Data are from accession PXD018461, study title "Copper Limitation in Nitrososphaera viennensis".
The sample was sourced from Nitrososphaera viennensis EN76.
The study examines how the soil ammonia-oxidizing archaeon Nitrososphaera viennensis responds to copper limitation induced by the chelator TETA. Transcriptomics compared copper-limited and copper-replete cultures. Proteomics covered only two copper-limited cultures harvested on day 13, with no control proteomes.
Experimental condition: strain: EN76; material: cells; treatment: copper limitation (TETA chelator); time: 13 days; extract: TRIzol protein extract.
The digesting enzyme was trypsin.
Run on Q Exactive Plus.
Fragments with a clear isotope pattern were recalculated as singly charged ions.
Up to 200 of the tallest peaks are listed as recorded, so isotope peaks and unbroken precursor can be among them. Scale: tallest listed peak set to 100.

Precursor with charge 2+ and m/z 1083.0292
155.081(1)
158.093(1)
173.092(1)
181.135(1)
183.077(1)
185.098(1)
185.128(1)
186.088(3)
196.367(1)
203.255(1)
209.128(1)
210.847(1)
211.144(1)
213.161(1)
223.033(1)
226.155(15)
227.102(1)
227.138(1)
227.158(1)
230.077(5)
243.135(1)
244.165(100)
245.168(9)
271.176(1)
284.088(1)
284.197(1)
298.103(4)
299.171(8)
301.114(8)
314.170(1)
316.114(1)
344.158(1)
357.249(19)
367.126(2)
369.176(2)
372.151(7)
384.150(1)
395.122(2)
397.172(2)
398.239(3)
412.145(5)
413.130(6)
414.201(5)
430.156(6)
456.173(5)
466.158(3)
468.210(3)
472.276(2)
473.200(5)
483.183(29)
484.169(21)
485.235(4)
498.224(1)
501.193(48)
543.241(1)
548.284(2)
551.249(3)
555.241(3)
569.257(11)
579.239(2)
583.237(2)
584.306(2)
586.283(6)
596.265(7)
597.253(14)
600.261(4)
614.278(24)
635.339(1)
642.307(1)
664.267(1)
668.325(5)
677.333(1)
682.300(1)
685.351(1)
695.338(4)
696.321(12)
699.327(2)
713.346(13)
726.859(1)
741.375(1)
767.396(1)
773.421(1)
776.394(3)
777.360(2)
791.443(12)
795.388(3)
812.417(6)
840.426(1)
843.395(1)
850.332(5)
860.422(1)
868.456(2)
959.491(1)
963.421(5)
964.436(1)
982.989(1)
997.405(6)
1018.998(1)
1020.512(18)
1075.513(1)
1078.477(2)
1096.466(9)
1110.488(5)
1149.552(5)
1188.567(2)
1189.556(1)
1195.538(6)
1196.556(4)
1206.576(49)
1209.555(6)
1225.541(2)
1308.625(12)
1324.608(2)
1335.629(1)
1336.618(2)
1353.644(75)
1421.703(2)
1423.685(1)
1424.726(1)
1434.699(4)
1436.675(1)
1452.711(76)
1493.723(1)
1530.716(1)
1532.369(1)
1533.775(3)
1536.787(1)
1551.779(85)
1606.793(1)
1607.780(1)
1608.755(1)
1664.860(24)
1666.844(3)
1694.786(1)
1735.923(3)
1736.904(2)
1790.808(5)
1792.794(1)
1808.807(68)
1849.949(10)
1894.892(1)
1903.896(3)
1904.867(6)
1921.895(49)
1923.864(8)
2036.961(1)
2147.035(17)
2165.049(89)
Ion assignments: 158.093 -> int NA-28; 173.092 -> a2; 183.077 -> b2-18; 185.128 -> int AI; 186.088 -> int NA; 211.144 -> int IP; 213.161 -> int IV; 226.155 -> y2-18; 227.138 -> y2-17; 227.158 -> y2-18 isotope; 230.077 -> int DN; 244.165 -> y2; 245.168 -> y2 isotope; 284.197 -> int AIV; 298.103 -> b3-18; 299.171 -> int NAI; 301.114 -> int ADN; 316.114 -> b3; 357.249 -> y3; 372.151 -> int ADNA; 398.239 -> int NAIV; 412.145 -> b4-18; 413.130 -> b4-17; 414.201 -> int DNAI; 430.156 -> b4; 472.276 -> y4; 473.200 -> a5; 483.183 -> b5-18; 484.169 -> b5-17; 501.193 -> b5; 548.284 -> int RYDI; 586.283 -> a6; 596.265 -> b6-18; 597.253 -> b6-17; 614.278 -> b6; 635.339 -> y5; 668.325 -> y12-18(2+); 685.351 -> a7; 695.338 -> b7-18; 696.321 -> b7-17; 713.346 -> b7; 726.859 -> y13(2+); 767.396 -> y14-18(2+); 776.394 -> y14(2+); 791.443 -> y6; 795.388 -> b8-17; 812.417 -> b8; 868.456 -> y16(2+); 959.491 -> b9; 982.989 -> y18(2+); 1020.512 -> y9; 1149.552 -> y10; 1188.567 -> y11-18; 1206.576 -> y11; 1335.629 -> y12-18; 1336.618 -> y12-17; 1353.644 -> y12; 1434.699 -> y13-18; 1452.711 -> y13; 1530.716 -> b15; 1533.775 -> y14-18; 1551.779 -> y14; 1664.860 -> y15; 1790.808 -> b17-18; 1808.807 -> b17; 1849.949 -> y17; 1903.896 -> b18-18; 1904.867 -> b18-17; 1921.895 -> b18; 2165.049 -> precursor
Candidates:
1) EADNAIVVFGEGGDRYDIPK - 99%
Elemental formula: C95H145N25O33; Theoretical neutral mass: 2164.0437 Da; Explained intensity: 85%; Bonds covered: 15 of 19; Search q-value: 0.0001; Protein: Uncharacterized protein (NVIE_010650, A0A060HNZ6); Taxon: Nitrososphaera viennensis; Observed mass: 2164.044 Da